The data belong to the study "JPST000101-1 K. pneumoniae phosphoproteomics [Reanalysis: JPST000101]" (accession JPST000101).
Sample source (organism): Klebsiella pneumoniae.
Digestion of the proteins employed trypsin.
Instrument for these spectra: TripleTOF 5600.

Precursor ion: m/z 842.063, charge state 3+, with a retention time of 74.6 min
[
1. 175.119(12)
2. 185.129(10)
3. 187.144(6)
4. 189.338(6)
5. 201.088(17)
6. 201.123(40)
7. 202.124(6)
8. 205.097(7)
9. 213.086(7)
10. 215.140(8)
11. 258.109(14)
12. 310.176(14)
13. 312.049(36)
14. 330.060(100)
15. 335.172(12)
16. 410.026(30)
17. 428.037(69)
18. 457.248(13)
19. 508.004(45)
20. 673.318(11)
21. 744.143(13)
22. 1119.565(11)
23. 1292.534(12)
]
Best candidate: AAGYELGKDITLAMDC(+57.02)AASEFYK [0.60]
Observed mass: 2523.167 Da
Peak labels:
* 310.176 = y2
* 457.248 = y3
* 673.318 = y5
* 1292.534 = y11
* 1119.565 = b11